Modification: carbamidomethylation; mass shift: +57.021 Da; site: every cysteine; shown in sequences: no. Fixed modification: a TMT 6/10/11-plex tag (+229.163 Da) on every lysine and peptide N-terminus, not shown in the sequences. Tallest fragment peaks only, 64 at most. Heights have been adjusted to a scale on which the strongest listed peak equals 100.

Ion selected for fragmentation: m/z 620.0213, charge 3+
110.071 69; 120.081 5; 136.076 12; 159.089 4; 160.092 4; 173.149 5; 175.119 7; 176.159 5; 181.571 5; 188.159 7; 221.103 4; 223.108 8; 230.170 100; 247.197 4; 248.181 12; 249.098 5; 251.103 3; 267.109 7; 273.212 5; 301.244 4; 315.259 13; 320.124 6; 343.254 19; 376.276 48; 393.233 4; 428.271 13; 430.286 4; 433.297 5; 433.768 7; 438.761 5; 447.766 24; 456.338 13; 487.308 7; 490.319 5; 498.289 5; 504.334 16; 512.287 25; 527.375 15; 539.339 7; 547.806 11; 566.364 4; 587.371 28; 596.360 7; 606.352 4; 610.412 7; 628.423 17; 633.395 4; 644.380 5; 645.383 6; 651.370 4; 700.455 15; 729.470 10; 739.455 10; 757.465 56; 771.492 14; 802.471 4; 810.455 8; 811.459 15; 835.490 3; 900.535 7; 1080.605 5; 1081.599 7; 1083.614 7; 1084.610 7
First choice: ILATEHEALM[+15.9949]QK (prob. 99%)
Molecular formula: C76[13C]8H142N18[15N]2O24S
Calculated mass: 1857.0436 Da
Error: -0.8 ppm
Share of listed intensity explained: 70%
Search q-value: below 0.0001
Taxon: Mus musculus
Observed mass: 1857.042 Da
Order taken from the database: none
Annotation: 376.276: y1, 504.334: y2, 651.370: y3, 835.490: y5, 343.254: b1, 456.338: b2, 527.375: b3, 628.423: b4, 757.465: b5, 447.766: b6(2+), 512.287: b7(2+), 547.806: b8(2+), 487.308: y2-17, 587.371: y3-64, 700.455: y4-64, 771.492: y5-64, 900.535: y6-64, 610.412: b4-18, 739.455: b5-18, 438.761: b6-18(2+), 315.259: a1, 729.470: a5, 249.098: internal EH-18, 267.109: internal EH, 110.071: H immonium, 230.170: whole tag

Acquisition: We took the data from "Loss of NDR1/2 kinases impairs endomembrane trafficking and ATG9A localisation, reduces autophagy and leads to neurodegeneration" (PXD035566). Species of origin: Mus musculus. Proteins were cut into peptides with trypsin. These are HCD spectra acquired on Orbitrap Eclipse.